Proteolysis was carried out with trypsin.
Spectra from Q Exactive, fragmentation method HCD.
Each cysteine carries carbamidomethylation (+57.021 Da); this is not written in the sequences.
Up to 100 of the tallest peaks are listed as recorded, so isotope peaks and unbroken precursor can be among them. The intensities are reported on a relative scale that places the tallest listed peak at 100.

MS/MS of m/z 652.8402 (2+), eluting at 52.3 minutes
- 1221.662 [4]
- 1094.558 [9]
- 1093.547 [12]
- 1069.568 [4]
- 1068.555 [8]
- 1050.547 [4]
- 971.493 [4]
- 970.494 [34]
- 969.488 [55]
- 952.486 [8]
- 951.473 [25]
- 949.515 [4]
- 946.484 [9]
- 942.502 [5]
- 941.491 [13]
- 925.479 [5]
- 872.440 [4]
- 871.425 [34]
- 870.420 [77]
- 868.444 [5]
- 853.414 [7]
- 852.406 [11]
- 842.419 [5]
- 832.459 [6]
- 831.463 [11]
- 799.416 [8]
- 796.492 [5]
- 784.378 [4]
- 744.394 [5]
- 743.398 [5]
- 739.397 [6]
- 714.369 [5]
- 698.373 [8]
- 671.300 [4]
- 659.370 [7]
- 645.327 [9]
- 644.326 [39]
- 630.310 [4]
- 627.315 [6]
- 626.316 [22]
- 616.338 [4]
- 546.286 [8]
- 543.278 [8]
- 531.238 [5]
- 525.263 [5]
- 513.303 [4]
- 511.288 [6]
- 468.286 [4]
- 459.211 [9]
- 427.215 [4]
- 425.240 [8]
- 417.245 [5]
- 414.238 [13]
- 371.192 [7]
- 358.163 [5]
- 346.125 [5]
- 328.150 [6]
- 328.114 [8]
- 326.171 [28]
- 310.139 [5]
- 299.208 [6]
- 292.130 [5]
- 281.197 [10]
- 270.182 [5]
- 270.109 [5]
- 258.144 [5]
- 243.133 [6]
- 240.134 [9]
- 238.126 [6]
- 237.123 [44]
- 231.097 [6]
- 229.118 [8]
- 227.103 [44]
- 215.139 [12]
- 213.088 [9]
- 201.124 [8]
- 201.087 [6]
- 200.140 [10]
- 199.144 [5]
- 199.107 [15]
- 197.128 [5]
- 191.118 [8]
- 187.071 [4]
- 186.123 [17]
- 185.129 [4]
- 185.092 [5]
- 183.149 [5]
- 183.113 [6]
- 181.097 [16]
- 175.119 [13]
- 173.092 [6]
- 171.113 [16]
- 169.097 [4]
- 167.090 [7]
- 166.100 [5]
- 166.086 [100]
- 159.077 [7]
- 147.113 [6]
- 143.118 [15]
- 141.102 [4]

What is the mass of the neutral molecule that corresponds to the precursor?
By the relation M = (m/z − 1.00728) × 2, M is 1303.666 Da.

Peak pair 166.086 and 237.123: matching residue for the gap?
Gap: 71.037 | Match: alanine (A) | Residue mass: 71.037

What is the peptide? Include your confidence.
  GKLDETPEVVAF	0.99

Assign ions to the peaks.
143.118: int VA-CO, 166.086: y1+, 167.090: y1+ isotope, 169.097: b2-NH3+, 171.113: int VA, 181.097: int TP-H2O, 186.123: b2+, 199.107: int TP, 199.144: int VV, 201.124: int LD-CO, 213.088: int ET-H2O, 227.103: int PE, 229.118: int LD, 231.097: int ET, 237.123: y2+, 238.126: y2+ isotope, 270.182: int VVA, 281.197: b3-H2O+, 299.208: b3+, 310.139: int ETP-H2O, 326.171: int PEV, 328.114: int DET-H2O, 328.150: int ETP, 346.125: int DET, 358.163: int LDE, 371.192: b7++, 414.238: b4+, 425.240: int PEVV, 427.215: int TPEV, 459.211: int LDET, 525.263: b5-H2O+, 543.278: b5+, 626.316: b6-H2O+, 627.315: b6-H2O+ isotope, 644.326: b6+, 645.327: b6+ isotope, 744.394: y7-H2O+, 842.419: a8+, 852.406: b8-H2O+, 853.414: b8-H2O+ isotope, 870.420: b8+, 871.425: b8+ isotope, 941.491: a9+, 942.502: a9+ isotope, 951.473: b9-H2O+, 969.488: b9+, 970.494: b9+ isotope, 971.493: b9+ 2nd isotope, 1050.547: b10-H2O+, 1068.555: b10+